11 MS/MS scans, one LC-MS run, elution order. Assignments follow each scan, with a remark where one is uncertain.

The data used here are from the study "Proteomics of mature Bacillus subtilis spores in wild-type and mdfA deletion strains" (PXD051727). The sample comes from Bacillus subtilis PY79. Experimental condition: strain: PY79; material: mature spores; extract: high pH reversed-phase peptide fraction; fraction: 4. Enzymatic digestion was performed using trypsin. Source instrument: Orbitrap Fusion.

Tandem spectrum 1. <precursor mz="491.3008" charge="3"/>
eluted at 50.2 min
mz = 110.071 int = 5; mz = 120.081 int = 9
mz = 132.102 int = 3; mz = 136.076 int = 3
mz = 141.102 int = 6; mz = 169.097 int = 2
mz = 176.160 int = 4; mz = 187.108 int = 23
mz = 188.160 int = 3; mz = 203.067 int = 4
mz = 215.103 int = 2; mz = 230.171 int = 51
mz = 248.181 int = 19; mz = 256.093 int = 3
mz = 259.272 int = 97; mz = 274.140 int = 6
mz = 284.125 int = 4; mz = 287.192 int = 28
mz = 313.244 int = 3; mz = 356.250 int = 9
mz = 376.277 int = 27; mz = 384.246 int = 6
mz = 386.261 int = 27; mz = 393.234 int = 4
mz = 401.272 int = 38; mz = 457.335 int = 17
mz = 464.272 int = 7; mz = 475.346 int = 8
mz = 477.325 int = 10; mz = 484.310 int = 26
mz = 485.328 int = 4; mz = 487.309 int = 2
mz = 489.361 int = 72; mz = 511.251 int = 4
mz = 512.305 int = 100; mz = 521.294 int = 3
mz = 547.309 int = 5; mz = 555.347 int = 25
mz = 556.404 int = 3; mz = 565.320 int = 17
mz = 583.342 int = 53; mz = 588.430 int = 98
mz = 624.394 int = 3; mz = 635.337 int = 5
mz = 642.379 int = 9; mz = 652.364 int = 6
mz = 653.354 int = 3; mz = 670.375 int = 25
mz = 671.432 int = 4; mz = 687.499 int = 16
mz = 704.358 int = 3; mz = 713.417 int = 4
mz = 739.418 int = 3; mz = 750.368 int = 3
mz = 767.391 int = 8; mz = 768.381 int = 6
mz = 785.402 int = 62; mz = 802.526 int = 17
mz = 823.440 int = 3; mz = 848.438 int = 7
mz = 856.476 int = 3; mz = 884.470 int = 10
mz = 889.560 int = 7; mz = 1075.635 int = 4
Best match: (tmt)-GPQASN(deam)VVK(tmt)L (very strong, 99%)
Calculated monoisotopic mass: 1470.8812 Da | Precursor mass error: -0.4 ppm | Protein's organism: Bacillus subtilis | Neutral mass: 1470.881 Da | Stretches of unproven order: none
Peaks accounted for:
m/z 132.10: y1
m/z 187.11: internal-N(deam)V-CO
m/z 203.07: internal-SN(deam)
m/z 215.10: internal-N(deam)V
m/z 230.17: tag ion
m/z 287.19: b1
m/z 356.25: a2
m/z 384.25: b2
m/z 457.34: internal-VK(tmt)
m/z 484.31: a3
m/z 489.36: y2
m/z 512.31: b3
m/z 555.35: a4
m/z 556.40: internal-VVK(tmt)
m/z 583.34: b4
m/z 588.43: y3
m/z 642.38: a5
m/z 652.36: b5-H2O
m/z 653.35: b5-NH3
m/z 670.38: b5
m/z 671.43: internal-N(deam)VVK(tmt)
m/z 687.50: y4
m/z 767.39: b6-H2O
m/z 768.38: b6-NH3
m/z 785.40: b6
m/z 802.53: y5
m/z 856.48: a7
m/z 884.47: b7
m/z 889.56: y6

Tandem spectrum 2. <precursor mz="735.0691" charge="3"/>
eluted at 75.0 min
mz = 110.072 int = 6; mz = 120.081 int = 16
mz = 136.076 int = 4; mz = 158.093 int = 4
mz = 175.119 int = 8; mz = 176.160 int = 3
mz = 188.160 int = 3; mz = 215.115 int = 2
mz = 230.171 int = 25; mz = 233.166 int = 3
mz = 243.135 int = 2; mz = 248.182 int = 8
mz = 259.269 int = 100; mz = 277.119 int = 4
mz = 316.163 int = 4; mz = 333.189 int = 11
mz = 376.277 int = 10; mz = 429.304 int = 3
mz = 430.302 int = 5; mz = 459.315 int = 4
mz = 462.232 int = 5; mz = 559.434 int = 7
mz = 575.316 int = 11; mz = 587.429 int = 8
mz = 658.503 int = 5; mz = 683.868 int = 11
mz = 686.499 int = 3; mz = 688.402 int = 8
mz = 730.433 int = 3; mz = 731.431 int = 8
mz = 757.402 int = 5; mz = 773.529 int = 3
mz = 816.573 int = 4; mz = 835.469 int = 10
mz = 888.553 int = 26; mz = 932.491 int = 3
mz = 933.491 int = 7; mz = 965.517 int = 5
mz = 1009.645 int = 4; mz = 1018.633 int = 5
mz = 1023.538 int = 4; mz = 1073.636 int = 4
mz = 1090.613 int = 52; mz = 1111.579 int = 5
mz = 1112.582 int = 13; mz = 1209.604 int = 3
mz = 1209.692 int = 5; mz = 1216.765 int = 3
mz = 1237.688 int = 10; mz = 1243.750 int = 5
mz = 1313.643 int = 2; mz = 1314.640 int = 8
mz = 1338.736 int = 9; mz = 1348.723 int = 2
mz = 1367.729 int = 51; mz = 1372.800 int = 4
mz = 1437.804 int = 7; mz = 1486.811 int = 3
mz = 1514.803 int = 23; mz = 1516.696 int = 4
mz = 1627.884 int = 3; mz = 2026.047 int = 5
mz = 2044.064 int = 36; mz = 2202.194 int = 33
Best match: (tmt)-K(tmt)VSDSDFEFILETGR via the M+2 peak (very strong, 99%)
Calculated monoisotopic mass: 2200.1781 Da | Protein's organism: Bacillus subtilis | Neutral mass: 2202.185 Da (M+2 peak) | Stretches of unproven order: S5-D6, T13-G14
Peaks accounted for:
m/z 120.08: imm(F)
m/z 158.09: y1-NH3
m/z 175.12: y1
m/z 215.12: y2-NH3
m/z 230.17: tag ion
m/z 316.16: y3-NH3
m/z 333.19: y3
m/z 462.23: y4
m/z 559.43: a1
m/z 575.32: y5
m/z 587.43: b1
m/z 658.50: a2
m/z 683.87: b8²⁺
m/z 686.50: b2
m/z 688.40: y6
m/z 757.40: b9²⁺
m/z 773.53: b3
m/z 835.47: y7
m/z 888.55: b4
m/z 1090.61: b6
m/z 1111.58: y9
m/z 1112.58: y9 M+1
m/z 1209.69: a7
m/z 1237.69: b7
m/z 1313.64: y11
m/z 1314.64: y11 M+1
m/z 1348.72: b8-H2O

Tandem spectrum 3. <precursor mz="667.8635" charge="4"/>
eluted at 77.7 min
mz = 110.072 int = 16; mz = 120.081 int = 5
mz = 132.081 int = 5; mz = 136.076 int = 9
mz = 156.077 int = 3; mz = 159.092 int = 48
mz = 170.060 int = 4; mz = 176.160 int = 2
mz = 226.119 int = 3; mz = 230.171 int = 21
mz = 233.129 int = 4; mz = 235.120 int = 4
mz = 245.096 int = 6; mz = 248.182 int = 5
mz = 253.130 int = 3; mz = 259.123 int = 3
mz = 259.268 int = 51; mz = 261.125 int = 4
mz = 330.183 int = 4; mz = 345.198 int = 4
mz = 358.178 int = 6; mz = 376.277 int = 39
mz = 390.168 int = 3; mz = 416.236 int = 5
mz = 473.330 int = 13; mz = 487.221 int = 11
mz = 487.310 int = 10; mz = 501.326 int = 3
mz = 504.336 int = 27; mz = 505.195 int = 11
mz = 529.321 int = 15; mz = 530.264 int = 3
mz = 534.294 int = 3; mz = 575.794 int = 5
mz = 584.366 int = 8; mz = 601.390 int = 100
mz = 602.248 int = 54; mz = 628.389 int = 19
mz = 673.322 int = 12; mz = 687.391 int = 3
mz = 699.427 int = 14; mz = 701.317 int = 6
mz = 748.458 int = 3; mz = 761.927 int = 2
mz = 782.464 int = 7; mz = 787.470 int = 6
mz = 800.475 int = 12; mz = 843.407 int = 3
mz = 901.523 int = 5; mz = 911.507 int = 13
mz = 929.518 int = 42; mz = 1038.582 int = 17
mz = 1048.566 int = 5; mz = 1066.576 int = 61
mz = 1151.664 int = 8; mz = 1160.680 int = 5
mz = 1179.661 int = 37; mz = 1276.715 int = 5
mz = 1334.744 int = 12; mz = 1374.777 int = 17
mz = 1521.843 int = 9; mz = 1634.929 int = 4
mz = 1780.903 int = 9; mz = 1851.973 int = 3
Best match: (tmt)-DALVATEHLPPYEDVWPQK(tmt) via the M+2 peak (very strong, 99%)
Calculated monoisotopic mass: 2665.4157 Da | Protein's organism: Bacillus subtilis | Neutral mass: 2667.425 Da (M+2 peak) | Stretches of unproven order: Y12-D14
Peaks accounted for:
m/z 110.07: imm(H)
m/z 136.08: imm(Y)
m/z 159.09: imm(W)
m/z 226.12: internal-PQ
m/z 230.17: tag ion
m/z 233.13: internal-PY-CO
m/z 261.13: internal-PY
m/z 345.20: b1
m/z 358.18: internal-PPY
m/z 376.28: y1
m/z 390.17: internal-PYE
m/z 416.24: b2
m/z 487.22: internal-PPYE
m/z 487.31: y2-NH3
m/z 501.33: a3
m/z 504.34: y2
m/z 505.20: internal-PYED
m/z 529.32: b3
m/z 584.37: y3-NH3
m/z 601.39: y3
m/z 602.25: internal-PPYED
m/z 628.39: b4
m/z 687.39: b11²⁺
m/z 699.43: b5
m/z 701.32: internal-PPYEDV
m/z 782.46: b6-H2O
m/z 787.47: y4
m/z 800.48: b6
m/z 901.52: a7
m/z 911.51: b7-H2O
m/z 929.52: b7
m/z 1038.58: a8
m/z 1048.57: b8-H2O
m/z 1066.58: b8
m/z 1151.66: a9
m/z 1179.66: b9
m/z 1276.72: b10
m/z 1780.90: b14

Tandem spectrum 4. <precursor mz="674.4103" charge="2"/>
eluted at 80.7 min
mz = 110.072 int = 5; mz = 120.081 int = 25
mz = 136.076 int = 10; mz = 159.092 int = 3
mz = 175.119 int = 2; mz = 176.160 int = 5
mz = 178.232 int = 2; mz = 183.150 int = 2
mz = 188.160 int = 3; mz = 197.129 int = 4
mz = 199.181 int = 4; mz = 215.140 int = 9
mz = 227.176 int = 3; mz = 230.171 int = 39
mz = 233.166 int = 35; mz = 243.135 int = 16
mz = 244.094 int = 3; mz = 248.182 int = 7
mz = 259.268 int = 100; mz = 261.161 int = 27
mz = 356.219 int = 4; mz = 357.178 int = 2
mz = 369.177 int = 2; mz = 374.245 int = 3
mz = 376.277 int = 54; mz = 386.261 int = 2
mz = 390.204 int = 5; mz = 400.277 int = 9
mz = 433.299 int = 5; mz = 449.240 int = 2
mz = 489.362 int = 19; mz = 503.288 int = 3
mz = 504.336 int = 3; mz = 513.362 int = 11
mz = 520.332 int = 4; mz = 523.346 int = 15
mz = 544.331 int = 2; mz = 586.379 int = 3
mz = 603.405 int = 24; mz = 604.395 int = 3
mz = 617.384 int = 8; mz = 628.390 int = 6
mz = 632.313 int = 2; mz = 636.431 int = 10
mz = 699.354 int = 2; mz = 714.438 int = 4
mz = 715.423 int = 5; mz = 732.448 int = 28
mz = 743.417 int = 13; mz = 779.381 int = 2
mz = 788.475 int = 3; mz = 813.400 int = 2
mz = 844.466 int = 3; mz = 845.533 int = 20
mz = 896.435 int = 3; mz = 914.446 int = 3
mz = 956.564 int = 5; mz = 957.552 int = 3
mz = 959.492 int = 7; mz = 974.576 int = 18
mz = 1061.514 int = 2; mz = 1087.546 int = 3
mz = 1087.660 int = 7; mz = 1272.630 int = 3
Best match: FLIELENLK(tmt) (very strong, 99%)
Calculated monoisotopic mass: 1346.8012 Da | Precursor mass error: +3.6 ppm | Protein's organism: Bacillus subtilis | Neutral mass: 1346.806 Da | Stretches of unproven order: F1-L2
Peaks accounted for:
m/z 120.08: imm(F)
m/z 199.18: internal-LI-CO
m/z 215.14: internal-IE-CO
m/z 227.18: internal-LI
m/z 230.17: tag ion
m/z 233.17: a2
m/z 243.14: internal-IE
m/z 244.09: internal-EN
m/z 261.16: b2
m/z 356.22: internal-LIE
m/z 357.18: internal-LEN
m/z 374.25: b3
m/z 376.28: y1
m/z 489.36: y2
m/z 503.29: b4
m/z 544.33: y7²⁺
m/z 586.38: y3-NH3
m/z 603.41: y3
m/z 714.44: y4-H2O
m/z 715.42: y4-NH3
m/z 732.45: y4
m/z 845.53: y5
m/z 956.56: y6-H2O
m/z 957.55: y6-NH3
m/z 974.58: y6
m/z 1087.66: y7

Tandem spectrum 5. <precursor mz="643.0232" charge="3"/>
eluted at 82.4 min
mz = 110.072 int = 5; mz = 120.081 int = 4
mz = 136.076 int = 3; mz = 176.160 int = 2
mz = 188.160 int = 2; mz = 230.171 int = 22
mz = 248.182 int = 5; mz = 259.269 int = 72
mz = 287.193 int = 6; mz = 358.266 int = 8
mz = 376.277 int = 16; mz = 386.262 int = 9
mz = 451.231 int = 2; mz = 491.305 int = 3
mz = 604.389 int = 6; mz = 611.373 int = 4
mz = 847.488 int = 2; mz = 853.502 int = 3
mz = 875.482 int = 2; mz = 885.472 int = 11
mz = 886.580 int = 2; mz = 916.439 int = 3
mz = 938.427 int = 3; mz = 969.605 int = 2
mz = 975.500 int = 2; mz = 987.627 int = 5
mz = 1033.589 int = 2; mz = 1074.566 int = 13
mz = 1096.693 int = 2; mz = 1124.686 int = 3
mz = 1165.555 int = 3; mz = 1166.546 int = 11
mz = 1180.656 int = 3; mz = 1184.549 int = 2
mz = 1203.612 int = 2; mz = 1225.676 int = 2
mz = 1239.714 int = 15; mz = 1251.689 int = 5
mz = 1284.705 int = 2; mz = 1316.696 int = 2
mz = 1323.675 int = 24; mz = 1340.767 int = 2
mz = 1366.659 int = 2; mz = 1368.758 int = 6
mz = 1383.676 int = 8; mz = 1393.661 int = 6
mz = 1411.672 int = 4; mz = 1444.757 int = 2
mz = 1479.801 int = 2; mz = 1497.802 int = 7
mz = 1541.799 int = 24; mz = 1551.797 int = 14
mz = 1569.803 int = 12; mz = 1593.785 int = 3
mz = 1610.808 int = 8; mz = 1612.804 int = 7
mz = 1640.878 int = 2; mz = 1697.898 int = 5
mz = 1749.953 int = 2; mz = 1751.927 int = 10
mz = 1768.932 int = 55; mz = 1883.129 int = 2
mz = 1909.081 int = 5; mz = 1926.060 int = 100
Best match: no peptide assigned
Neutral mass: 1926.048 Da

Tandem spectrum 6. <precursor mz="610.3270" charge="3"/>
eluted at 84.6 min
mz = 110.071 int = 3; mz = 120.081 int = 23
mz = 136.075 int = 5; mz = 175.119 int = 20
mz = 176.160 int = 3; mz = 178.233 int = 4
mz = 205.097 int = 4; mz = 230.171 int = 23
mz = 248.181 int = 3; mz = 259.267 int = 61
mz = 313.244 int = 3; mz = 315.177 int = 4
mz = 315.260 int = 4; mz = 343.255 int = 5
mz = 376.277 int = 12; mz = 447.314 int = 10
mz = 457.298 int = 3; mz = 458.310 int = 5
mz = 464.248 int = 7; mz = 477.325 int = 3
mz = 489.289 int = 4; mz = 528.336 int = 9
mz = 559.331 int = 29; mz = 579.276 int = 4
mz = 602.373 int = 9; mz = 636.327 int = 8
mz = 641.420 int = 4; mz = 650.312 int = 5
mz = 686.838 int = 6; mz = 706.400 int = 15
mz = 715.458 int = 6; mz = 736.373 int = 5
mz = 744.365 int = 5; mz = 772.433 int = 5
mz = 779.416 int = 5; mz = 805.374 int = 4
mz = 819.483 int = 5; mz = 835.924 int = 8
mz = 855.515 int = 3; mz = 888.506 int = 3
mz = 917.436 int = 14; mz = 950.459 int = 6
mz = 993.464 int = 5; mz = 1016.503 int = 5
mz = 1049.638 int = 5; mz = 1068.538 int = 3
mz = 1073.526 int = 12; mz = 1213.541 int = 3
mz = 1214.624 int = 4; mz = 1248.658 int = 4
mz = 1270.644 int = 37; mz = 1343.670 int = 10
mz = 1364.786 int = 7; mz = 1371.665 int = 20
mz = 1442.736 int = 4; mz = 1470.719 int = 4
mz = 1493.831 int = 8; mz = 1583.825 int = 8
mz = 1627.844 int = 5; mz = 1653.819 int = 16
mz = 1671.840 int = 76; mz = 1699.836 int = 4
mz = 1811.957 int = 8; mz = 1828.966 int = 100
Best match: (tmt)-ITDFLSENAEVIAR with a sodium ion in place of a proton (+21.982 Da) (unlocalised) (strong, 90%)
Protein's organism: Bacillus subtilis | Neutral mass: 1827.959 Da
Peaks accounted for:
m/z 120.08: imm(F)
m/z 175.12: y1
m/z 230.17: tag ion
m/z 315.26: a1
m/z 343.26: b1
m/z 458.31: y4
m/z 559.33: b3
m/z 706.40: b4
m/z 772.43: y7
m/z 819.48: b5
m/z 888.51: b6-H2O
m/z 993.46: y9-NH3
m/z 1270.64: y11
m/z 1343.67: a10
m/z 1371.67: b10
m/z 1583.83: b12
m/z 1828.97: p

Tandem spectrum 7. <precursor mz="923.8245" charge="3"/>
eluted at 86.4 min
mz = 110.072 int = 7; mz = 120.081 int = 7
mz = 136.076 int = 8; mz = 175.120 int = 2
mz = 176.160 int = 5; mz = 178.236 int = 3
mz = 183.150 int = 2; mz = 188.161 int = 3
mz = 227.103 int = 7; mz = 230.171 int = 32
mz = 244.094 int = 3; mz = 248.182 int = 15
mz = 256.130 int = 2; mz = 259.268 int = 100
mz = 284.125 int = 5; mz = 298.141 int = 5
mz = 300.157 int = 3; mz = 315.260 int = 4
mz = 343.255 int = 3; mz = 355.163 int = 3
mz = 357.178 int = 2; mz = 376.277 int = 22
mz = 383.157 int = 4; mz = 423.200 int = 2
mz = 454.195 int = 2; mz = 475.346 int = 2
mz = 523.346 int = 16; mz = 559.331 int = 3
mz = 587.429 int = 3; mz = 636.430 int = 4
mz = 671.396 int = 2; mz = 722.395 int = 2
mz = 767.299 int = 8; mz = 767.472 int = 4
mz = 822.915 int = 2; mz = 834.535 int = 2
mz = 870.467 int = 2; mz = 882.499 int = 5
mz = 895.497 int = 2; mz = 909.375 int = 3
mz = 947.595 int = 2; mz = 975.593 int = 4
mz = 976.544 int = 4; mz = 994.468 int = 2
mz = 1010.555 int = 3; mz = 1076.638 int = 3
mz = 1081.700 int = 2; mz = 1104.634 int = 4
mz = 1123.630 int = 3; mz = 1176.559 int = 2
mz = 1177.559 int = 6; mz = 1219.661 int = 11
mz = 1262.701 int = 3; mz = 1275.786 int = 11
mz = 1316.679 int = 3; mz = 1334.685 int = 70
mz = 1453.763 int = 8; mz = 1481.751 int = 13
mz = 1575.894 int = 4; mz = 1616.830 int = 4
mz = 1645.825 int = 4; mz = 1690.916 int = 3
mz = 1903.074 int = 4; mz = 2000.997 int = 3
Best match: (tmt)-K(tmt)TGTEEDDFYLQDMIFK(tmt) via the M+2 peak (very strong, 99%)
Calculated monoisotopic mass: 2766.4395 Da | Protein's organism: Bacillus subtilis | Neutral mass: 2768.452 Da (M+2 peak) | Stretches of unproven order: T2-E5
Peaks accounted for:
m/z 120.08: imm(F)
m/z 136.08: imm(Y)
m/z 230.17: tag ion
m/z 357.18: internal-LQD
m/z 376.28: y1
m/z 523.35: y2
m/z 587.43: b1
m/z 636.43: y3
m/z 767.47: y4
m/z 822.92: b10²⁺
m/z 882.50: y5
m/z 947.60: a5
m/z 975.59: b5
m/z 1010.56: y6
m/z 1076.64: a6
m/z 1104.63: b6
m/z 1219.66: b7
m/z 1316.68: b8-H2O
m/z 1334.69: b8
m/z 1453.76: a9
m/z 1481.75: b9
m/z 1645.83: y11-H2O
m/z 2001.00: b13

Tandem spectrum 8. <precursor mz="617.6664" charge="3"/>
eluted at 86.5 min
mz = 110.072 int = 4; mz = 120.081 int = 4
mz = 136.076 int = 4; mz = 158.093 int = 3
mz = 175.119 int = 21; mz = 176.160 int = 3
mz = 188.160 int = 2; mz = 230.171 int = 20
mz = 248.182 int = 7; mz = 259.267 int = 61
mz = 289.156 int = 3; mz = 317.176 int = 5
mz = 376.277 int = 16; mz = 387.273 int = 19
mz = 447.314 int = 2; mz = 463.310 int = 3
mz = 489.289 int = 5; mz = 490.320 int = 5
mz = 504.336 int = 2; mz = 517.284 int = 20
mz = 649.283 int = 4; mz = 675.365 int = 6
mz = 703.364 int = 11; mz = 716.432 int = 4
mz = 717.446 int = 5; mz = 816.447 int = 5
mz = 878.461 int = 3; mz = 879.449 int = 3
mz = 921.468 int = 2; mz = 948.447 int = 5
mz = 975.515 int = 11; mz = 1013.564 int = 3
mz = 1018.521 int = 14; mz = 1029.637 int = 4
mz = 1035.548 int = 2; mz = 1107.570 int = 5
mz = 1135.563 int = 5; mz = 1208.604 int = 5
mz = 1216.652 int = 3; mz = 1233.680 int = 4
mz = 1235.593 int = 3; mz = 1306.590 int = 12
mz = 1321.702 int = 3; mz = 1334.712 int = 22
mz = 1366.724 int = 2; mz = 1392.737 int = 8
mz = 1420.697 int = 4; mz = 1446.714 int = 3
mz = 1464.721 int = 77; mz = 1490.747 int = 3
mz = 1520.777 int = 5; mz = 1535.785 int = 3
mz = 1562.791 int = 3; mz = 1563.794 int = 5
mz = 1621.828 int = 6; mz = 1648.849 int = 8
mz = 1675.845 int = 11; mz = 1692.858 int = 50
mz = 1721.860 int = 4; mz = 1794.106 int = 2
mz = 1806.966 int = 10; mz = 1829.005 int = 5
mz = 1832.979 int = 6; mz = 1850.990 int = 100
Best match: none found
Neutral mass: 1849.977 Da

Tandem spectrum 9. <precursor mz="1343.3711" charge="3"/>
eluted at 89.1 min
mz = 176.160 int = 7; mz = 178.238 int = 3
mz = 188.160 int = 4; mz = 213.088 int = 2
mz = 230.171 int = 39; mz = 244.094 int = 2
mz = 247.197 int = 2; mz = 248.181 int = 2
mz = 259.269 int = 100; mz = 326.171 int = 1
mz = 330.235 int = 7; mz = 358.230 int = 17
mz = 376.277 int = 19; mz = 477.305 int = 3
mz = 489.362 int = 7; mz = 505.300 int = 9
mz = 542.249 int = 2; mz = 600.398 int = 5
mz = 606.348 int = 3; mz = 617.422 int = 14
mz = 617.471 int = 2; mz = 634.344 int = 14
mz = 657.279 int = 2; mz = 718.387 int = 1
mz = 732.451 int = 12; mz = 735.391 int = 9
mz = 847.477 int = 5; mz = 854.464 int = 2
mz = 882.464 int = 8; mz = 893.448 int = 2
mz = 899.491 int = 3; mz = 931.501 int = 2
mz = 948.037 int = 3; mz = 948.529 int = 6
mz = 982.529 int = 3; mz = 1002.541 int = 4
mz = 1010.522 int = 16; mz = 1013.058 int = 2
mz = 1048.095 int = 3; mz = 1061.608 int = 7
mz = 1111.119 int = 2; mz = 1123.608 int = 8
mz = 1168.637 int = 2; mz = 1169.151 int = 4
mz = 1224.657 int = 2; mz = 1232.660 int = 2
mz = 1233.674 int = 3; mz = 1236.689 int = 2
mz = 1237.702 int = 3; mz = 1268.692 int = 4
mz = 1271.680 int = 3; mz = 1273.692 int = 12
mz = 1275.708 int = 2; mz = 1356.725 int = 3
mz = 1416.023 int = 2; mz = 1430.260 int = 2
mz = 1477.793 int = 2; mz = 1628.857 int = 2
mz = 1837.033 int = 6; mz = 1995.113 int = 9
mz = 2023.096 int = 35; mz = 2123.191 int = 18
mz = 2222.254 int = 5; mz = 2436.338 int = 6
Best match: (tmt)-QFETFQILNEK(tmt)GEVVNEAAM(ox)PDLTDDQLK(tmt) via the M+2 peak (weak, 50%) / (tmt)-QFETFQILNEK(tmt)GEVVN(deam)EAAM(ox)PDLTDDQLK(tmt) via the M+1 peak (weak, 45%)
The extra dalton could be deamidation or an isotope peak.
Protein's organism: Bacillus subtilis | Neutral mass: 4027.091 Da (M+2 peak)
Peaks accounted for for the first candidate:
m/z 213.09: internal-PD
m/z 230.17: tag ion
m/z 244.09: internal-NE
m/z 326.17: internal-PDL
m/z 330.24: a1
m/z 358.23: b1
m/z 376.28: y1
m/z 477.31: a2
m/z 489.36: y2
m/z 505.30: b2
m/z 542.25: internal-PDLTD
m/z 600.40: y3-NH3
m/z 606.35: a3
m/z 617.42: y3
m/z 634.34: b3
m/z 657.28: internal-PDLTDD
m/z 732.45: y4
m/z 735.39: b4
m/z 847.48: y5
m/z 854.46: a5
m/z 882.46: b5
m/z 931.50: y6-NH3
m/z 948.53: y6
m/z 982.53: a6
m/z 1010.52: b6
m/z 1061.61: y7
m/z 1111.12: b15²⁺
m/z 1123.61: b7
m/z 1232.66: b17²⁺
m/z 1236.69: b8
m/z 1237.70: b8 M+1
m/z 1273.69: y9
m/z 1356.73: y10-CH4SO
m/z 1837.03: b11
m/z 1995.11: a13
m/z 2023.10: b13

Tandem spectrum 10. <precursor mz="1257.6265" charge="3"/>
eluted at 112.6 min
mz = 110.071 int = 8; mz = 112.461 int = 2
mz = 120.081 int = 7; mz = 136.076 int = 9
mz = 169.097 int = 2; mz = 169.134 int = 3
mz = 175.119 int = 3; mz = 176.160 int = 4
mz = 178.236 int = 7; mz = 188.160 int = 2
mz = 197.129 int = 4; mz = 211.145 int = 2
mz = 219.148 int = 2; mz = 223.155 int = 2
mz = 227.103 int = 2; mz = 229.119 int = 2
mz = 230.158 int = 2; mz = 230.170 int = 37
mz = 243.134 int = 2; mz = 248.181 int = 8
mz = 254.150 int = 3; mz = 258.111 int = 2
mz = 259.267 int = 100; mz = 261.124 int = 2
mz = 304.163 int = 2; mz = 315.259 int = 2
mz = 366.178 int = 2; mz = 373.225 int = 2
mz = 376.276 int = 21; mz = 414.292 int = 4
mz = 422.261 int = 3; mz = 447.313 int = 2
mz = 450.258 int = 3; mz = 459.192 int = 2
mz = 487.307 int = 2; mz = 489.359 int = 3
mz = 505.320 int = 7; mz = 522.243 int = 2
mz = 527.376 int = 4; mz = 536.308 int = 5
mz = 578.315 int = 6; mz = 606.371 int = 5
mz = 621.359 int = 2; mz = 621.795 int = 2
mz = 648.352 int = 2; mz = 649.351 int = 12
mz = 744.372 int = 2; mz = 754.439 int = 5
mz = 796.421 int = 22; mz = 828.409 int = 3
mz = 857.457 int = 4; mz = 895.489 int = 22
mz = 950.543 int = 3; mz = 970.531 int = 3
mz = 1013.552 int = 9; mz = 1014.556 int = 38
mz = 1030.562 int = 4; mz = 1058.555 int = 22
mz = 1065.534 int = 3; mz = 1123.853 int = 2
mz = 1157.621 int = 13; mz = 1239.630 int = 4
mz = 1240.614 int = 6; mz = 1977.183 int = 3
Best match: (tmt)-GYQAFVYVPVGFVADHLEVLYDNDYEC(cam)K(tmt) via the M+2 peak (moderate, 75%) / (tmt)-GYQAFVYVPVGFVADHLEVLYDN(deam)DYEC(cam)K(tmt) via the M+1 peak (very weak, 15%)
The extra dalton could be deamidation or an isotope peak.
Protein's organism: Bacillus subtilis | Neutral mass: 3769.858 Da (M+2 peak)
Peaks accounted for for the first candidate:
m/z 110.07: imm(H)
m/z 120.08: imm(F)
m/z 136.08: imm(Y)
m/z 230.17: tag ion
m/z 254.15: internal-PVG
m/z 366.18: internal-DHL
m/z 376.28: y1
m/z 422.26: a2
m/z 450.26: b2
m/z 536.31: y2
m/z 578.32: b3
m/z 621.36: a4
m/z 649.35: b4
m/z 796.42: b5
m/z 828.41: y4
m/z 895.49: b6
m/z 1030.56: a7
m/z 1058.56: b7
m/z 1157.62: b8

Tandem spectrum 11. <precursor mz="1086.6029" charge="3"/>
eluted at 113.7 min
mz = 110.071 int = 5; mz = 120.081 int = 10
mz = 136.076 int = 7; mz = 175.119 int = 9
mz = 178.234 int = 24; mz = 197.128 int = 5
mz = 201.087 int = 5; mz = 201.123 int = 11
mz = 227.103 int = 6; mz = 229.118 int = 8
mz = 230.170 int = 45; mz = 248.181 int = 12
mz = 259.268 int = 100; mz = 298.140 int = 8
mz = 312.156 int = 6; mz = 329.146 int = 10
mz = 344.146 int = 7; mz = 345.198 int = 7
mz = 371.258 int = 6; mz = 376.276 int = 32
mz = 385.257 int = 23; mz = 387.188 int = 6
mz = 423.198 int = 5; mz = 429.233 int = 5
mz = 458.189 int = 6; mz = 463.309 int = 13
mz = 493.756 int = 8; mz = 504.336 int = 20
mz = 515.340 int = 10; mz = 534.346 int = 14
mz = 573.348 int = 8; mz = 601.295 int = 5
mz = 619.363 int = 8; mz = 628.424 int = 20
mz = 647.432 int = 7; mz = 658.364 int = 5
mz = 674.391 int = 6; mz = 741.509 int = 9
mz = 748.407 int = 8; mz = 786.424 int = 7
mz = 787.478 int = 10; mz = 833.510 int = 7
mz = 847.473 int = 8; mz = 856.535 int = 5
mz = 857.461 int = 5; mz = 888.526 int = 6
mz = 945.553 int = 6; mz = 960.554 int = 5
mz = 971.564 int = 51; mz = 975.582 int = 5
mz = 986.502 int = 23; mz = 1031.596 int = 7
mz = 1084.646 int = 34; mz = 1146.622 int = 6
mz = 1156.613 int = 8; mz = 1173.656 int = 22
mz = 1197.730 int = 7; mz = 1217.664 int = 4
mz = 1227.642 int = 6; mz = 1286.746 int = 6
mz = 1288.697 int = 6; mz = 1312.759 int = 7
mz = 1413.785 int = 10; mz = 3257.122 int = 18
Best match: (tmt)-TAILIDDIIDTAGTITLAAN(deam)ALVEN(deam)GAK(tmt) (very strong, 99%)
Calculated monoisotopic mass: 3256.8060 Da | Precursor mass error: -5.9 ppm | Protein's organism: Bacillus subtilis | Neutral mass: 3256.787 Da | Stretches of unproven order: T1-I3, T11-L17, G26-A27
Peaks accounted for:
m/z 230.17: tag ion
m/z 329.15: internal-AAN(deam)A
m/z 344.15: internal-IDD
m/z 376.28: y1
m/z 504.34: y3
m/z 515.34: b3
m/z 619.36: y4
m/z 628.42: b4
m/z 741.51: b5
m/z 748.41: y5
m/z 847.47: y6
m/z 856.54: b6
m/z 960.55: y7
m/z 971.56: b7
m/z 1031.60: y8
m/z 1084.65: b8
m/z 1146.62: y9
m/z 1197.73: b9
m/z 1217.66: y10
m/z 1288.70: y11
m/z 1312.76: b10